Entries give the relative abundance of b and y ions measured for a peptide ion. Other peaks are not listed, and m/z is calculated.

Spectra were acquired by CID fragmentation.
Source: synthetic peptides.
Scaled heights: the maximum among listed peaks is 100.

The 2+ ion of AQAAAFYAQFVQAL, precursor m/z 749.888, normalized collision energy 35
271.140 4 b3
331.198 29 y3
342.177 8 b4
413.214 18 b5
430.266 14 y4
560.283 84 b6
577.334 47 y5
705.393 76 y6
723.346 75 b7
776.430 65 y7
794.383 43 b8
922.442 57 b9
939.493 100 y8
1069.510 35 b10
1086.562 33 y9
1157.599 16 y10
1168.579 94 b11
1228.636 10 y11
1296.637 41 b12
1367.674 8 b13

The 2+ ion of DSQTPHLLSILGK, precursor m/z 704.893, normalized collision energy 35
204.134 2 y2
317.218 7 y3
331.125 2 b3
430.302 3 y4
432.173 14 b4
440.784 11 y8²⁺
489.311 10 y9²⁺
490.246 2 b9²⁺
517.334 14 y5
539.835 7 y10²⁺
546.788 1 b10²⁺
603.864 6 y11²⁺
630.419 12 y6
631.841 3 b12²⁺
647.380 32 y12²⁺
666.284 3 b6
743.503 7 y7
779.368 6 b7
880.561 6 y8
892.452 11 b8
977.614 100 y9
979.484 6 b9
1078.662 20 y10
1092.568 7 b10
1205.652 15 b11
1206.720 6 y11
1262.674 5 b12

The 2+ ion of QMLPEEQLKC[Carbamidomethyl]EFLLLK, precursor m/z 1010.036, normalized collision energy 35
373.190 11 b3
486.365 3 y4
633.433 9 y5
646.376 3 y10²⁺
710.897 12 y11²⁺
728.328 2 b6
762.476 2 y6
767.357 2 b12²⁺
775.418 2 y12²⁺
823.945 100 y13²⁺
856.387 5 b7
880.442 39 b14²⁺
922.507 14 y7
936.984 6 b15²⁺
946.007 12 y15²⁺
969.471 14 b8
1050.602 11 y8
1097.566 3 b9
1163.686 8 y9
1257.597 3 b10
1291.744 6 y10
1386.639 3 b11
1420.787 6 y11
1646.792 23 b13
1759.876 3 b14

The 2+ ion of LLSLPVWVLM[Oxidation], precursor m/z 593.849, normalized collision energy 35
227.175 4 b2
279.137 24 y2
314.207 42 b3
378.206 29 y3
427.292 54 b4
524.344 4 b5
564.285 40 y4
623.413 38 b6
663.353 1 y5
760.406 100 y6
809.492 43 b7
873.490 5 y7
908.560 16 b8
1021.644 13 b9

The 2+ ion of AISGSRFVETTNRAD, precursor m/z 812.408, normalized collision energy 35
475.226 3 y4
572.315 10 b6
576.274 6 y5
604.805 2 y10²⁺
648.321 3 y11²⁺
676.831 3 y12²⁺
677.321 46 y6
710.371 100 b13²⁺
719.383 12 b7
720.347 8 y13²⁺
745.889 49 b14²⁺
776.889 3 y14²⁺
806.364 3 y7
818.452 6 b8
905.432 13 y8
947.495 47 b9
1048.542 7 b10
1052.501 21 y9
1149.590 7 b11
1263.633 6 b12

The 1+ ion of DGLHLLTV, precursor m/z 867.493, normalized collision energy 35
423.199 15 b4
536.283 52 b5
582.361 7 y5
649.367 100 b6
695.445 1 y6
750.414 54 b7
752.466 15 y7

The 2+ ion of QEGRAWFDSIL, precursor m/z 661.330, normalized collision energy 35
245.186 4 y2
258.108 3 b2
332.218 5 y3
447.245 4 y4
471.231 3 b4
495.725 9 b8²⁺
504.269 2 y8²⁺
539.241 41 b9²⁺
542.268 4 b5
594.313 14 y5
595.783 100 b10²⁺
597.301 12 y10²⁺
728.347 10 b6
780.393 5 y6
851.430 2 y7
875.416 11 b7
990.443 12 b8
1064.552 5 y9
1077.475 10 b9
1190.559 2 b10

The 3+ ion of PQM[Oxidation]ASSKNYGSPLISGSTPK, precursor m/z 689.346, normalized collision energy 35
226.119 16 b2
244.166 8 y2
245.137 2 y5²⁺
345.213 3 y3
373.154 12 b3
373.679 3 b7²⁺
401.737 2 y8²⁺
430.700 3 b8²⁺
432.245 4 y4
444.191 12 b4
450.263 53 y9²⁺
489.267 15 y5
493.779 6 y10²⁺
512.232 13 b9²⁺
522.290 1 y11²⁺
531.223 16 b5
540.743 3 b10²⁺
576.299 53 y6
584.259 22 b11²⁺
603.822 5 y12²⁺
618.255 8 b6
632.785 4 b12²⁺
660.843 7 y13²⁺
724.891 6 y14²⁺
746.350 18 b7
768.407 6 y15²⁺
789.385 5 b15²⁺
802.467 16 y8
811.923 12 y16²⁺
817.896 2 b16²⁺
847.441 25 y17²⁺
860.393 4 b8
861.412 2 b17²⁺
899.520 100 y9
911.936 20 b18²⁺
920.959 84 y18²⁺
960.462 2 b19²⁺
984.988 7 y19²⁺
986.552 17 y10
1023.456 2 b9
1043.573 30 y11
1080.478 7 b10
1167.510 24 b11
1206.636 10 y12
1320.679 4 y13

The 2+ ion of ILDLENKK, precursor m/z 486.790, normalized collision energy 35
147.113 1 y1
227.175 14 b2
275.208 3 y2
316.192 2 y5²⁺
342.202 13 b3
373.706 13 y6²⁺
389.251 6 y3
430.248 32 y7²⁺
455.286 2 b4
518.293 10 y4
584.329 3 b5
631.377 19 y5
698.372 2 b6
746.404 100 y6
826.467 3 b7
859.488 13 y7

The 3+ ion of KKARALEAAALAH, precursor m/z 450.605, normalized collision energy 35
129.102 3 b2²⁺
156.077 29 y1
227.114 6 y2
334.732 3 b6²⁺
340.198 4 y3
398.222 2 y8²⁺
399.253 9 b7²⁺
411.235 9 y4
433.740 3 y9²⁺
434.772 10 b8²⁺
470.290 7 b9²⁺
482.272 7 y5
505.809 19 b10²⁺
511.791 2 y10²⁺
547.309 52 y11²⁺
553.309 18 y6
562.351 35 b11²⁺
597.870 100 b12²⁺
611.357 83 y12²⁺
682.352 2 y7
797.499 2 b7
868.536 1 b8
939.573 2 b9
1010.611 1 b10

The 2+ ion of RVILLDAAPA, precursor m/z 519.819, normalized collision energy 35
187.108 39 y2
258.145 2 y3
391.250 2 b7²⁺
426.769 5 b8²⁺
444.209 4 y5
475.295 4 b9²⁺
482.345 1 b4
595.429 8 b5
710.456 1 b6
781.493 5 b7
852.530 100 b8

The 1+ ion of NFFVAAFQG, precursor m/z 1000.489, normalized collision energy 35
409.187 3 b3
493.241 7 y5
508.255 6 b4
579.293 8 b5
592.309 4 y6
650.330 24 b6
739.377 5 y7
797.398 57 b7
886.446 3 y8
925.457 100 b8

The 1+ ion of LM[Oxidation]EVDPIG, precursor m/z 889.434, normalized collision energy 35
261.127 2 b2
286.176 3 y3
390.169 8 b3
401.203 7 y4
489.238 11 b4
500.271 1 y5
604.265 68 b5
629.314 5 y6
701.317 2 b6
776.349 1 y7
814.401 100 b7

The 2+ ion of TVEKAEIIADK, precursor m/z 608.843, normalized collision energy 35
201.123 14 b2
262.140 13 y2
329.674 3 b6²⁺
330.166 9 b3
333.177 27 y3
444.263 11 y8²⁺
446.261 21 y4
458.261 6 b4
508.785 50 y9²⁺
529.298 12 b5
535.790 4 b10²⁺
558.319 15 y10²⁺
559.345 29 y5
658.341 12 b6
688.388 31 y6
759.425 100 y7
771.425 14 b7
884.509 15 b8
887.520 45 y8
955.546 11 b9
1016.562 74 y9
1070.573 18 b10